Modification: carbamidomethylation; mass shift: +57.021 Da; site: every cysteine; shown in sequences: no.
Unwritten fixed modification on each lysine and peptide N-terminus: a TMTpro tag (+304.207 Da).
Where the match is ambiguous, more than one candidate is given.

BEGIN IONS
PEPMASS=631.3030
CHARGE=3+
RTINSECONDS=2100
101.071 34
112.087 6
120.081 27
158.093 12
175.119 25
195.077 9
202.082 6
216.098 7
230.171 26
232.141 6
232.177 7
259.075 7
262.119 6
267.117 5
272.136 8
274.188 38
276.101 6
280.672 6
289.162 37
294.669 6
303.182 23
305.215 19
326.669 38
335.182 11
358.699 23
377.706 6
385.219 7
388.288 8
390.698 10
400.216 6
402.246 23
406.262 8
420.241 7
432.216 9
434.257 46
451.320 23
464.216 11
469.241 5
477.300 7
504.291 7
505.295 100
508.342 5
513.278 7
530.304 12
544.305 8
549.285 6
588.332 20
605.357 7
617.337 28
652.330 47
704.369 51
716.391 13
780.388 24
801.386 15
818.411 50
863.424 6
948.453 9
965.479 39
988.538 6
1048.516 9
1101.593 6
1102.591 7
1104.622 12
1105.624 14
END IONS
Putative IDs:
1) EAM[Oxidation]QM[Oxidation]FNSSQIGGR, 0.99
Elemental formula: C71[13C]7H127N21[15N]2O27S2; Bonds covered: 13 of 13; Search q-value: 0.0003; Measured neutral mass: 1890.887 Da
Assigned peaks: 505.30 b(2), 704.37 y(7), 818.41 y(8), 652.33 b(3), 434.26 b(1), 965.48 y(9), 289.16 y(3), 101.07 Q immonium, 617.34 y(6), 120.08 F immonium, 175.12 y(1), 780.39 b(4), 402.25 y(4), 588.33 b(3)-CH4SO, 305.22 tag ion, 801.39 y(8)-NH3, 716.39 b(4)-CH4SO, 158.09 y(1)-NH3, 530.30 y(5), 1048.52 y(10)-CH4SO, 948.45 y(9)-NH3, 272.14 y(3)-NH3, 406.26 a(1), 216.10 int SQ, 385.22 y(4)-NH3, 477.30 a(2), 513.28 y(5)-NH3, 202.08 int NS, 112.09 R-NH3 immonium, 262.12 int FN, 276.10 int M[Oxidation]Q, 232.14 y(2), 863.42 b(5)-CH4SO

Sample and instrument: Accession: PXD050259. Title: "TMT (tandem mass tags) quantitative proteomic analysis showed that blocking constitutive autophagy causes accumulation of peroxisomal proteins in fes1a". Sample: Arabidopsis thaliana. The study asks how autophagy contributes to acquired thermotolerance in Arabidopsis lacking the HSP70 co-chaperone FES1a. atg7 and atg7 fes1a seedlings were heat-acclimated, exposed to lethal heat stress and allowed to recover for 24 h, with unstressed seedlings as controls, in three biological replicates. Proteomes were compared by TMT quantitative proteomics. The sample: material: seedlings; medium: MS solid medium. The proteins were cleaved with trypsin. Fragmentation was carried out by HCD, with Q Exactive HF as the instrument.